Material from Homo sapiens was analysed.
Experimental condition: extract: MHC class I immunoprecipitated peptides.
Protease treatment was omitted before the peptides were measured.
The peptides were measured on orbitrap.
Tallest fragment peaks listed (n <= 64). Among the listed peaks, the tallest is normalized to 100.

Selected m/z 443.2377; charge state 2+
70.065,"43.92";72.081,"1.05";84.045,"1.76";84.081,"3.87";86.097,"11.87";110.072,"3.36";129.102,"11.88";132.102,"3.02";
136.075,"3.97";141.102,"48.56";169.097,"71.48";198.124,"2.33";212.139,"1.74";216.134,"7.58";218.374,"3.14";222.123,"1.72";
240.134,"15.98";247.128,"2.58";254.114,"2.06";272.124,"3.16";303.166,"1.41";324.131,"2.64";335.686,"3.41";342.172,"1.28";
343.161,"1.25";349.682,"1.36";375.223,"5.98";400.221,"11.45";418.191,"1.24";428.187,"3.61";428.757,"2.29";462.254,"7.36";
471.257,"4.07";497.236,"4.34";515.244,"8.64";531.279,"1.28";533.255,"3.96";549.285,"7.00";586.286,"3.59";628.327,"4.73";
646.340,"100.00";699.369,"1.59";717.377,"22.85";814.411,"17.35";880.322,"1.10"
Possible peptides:
- APAPSSKDL, probability 0.99
PTMs: none; Elemental formula: C38H64N10O14; Matched intensity: 84%; Bonds covered: 7 of 8; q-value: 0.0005; Protein: H2.0-like homeobox protein (HLX, Q14774); Position in protein: 166-174; Taxon: Homo sapiens; Order taken from the database: A1-P2
Fragment matches: 132.102 = y1 | 247.128 = y2 | 375.223 = y3 | 462.254 = y4 | 549.285 = y5 | 646.340 = y6 | 717.377 = y7 | 169.097 = b2 | 240.134 = b3 | 531.279 = y5-H2O | 628.327 = y6-H2O | 699.369 = y7-H2O | 222.123 = b3-H2O | 141.102 = a2 | 212.139 = a3 | 198.124 = internal SK-H2O | 216.134 = internal SK | 254.114 = internal PSS-H2O | 272.124 = internal PSS | 303.166 = internal SSK | 343.161 = internal APSS | 400.221 = internal PSSK | 418.191 = internal SSKD | 515.244 = internal PSSKD | 70.065 = immonium P | 84.081 = immonium K-NH3 | 86.097 = immonium L/I